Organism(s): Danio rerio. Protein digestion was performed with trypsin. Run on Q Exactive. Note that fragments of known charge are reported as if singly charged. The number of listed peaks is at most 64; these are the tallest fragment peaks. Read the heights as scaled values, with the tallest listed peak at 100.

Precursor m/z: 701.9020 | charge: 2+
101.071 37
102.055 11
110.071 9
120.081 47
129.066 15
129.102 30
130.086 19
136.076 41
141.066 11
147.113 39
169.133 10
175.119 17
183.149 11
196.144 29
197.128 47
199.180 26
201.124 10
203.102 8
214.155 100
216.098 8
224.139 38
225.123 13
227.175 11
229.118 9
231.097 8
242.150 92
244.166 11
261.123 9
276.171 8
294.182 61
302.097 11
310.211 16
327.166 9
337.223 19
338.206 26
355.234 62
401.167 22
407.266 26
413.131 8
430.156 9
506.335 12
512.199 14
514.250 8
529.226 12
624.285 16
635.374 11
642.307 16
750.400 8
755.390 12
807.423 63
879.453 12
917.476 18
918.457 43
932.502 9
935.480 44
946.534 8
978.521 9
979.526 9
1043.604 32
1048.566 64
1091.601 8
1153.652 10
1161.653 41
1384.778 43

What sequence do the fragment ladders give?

With m/z 701.9020 and charge 2+, the precursor has a neutral mass of 1401.789 Da.

Beginning at water plus a proton (19.018), read the y ions from the C-terminus:
y1 147.113: +128.095 = K
y2 294.182: +147.069 = F
y3 407.266: +113.084 = L/I
y4 506.335: +99.069 = V
y5 635.374: +129.039 = E
y6 750.400: +115.026 = D
y7 807.423: +57.023 = G
y8 935.480: +128.057 = Q
y9 1048.566: +113.086 = L/I
y10 1161.653: +113.087 = L/I
The gap from the last y ion to the whole peptide (MH+) is 241.14, which corresponds to tentatively L/I + Q, order unknown

b ions: N-terminus first, starting mass one proton (1.007):
b2 242.150: +241.143 = tentatively L/I + Q, order unknown
b3 355.234: +113.084 = L/I

Partial sequence: <gap 241.143>LLQGDEVLFK. Each L may be isoleucine.

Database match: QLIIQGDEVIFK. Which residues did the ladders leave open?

241.143: QL, 241.143 by calculation
Peptide mass: 1401.787 Da (calculated).

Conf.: near certain
Peak identities: 214.155 -> a(2); 242.150 -> b(2); 1048.566 -> y(9); 807.423 -> y(7); 355.234 -> b(3); 294.182 -> y(2); 120.081 -> imm(F); 935.480 -> y(8); 918.457 -> y(8)-17; 1161.653 -> y(10); 147.113 -> y(1); 224.139 -> b(2)-18; 101.071 -> a(1); 129.102 -> y(1)-18; 407.266 -> y(3); 338.206 -> b(3)-17; 199.180 -> int(LI-28); 401.167 -> int(GDEV); 337.223 -> b(3)-18; 130.086 -> y(1)-17; 917.476 -> y(8)-18; 225.123 -> b(2)-17; 506.335 -> y(4); 879.453 -> b(8)-18; 227.175 -> int(LI); 102.055 -> imm(E); 302.097 -> int(GDE); 635.374 -> y(5); 201.124 -> int(EV-28); 229.118 -> int(EV); 430.156 -> int(QGDE); 979.526 -> b(9)-18 iso1; 978.521 -> b(9)-18; 1091.601 -> b(10)-18; 276.171 -> y(2)-18; 750.400 -> y(6)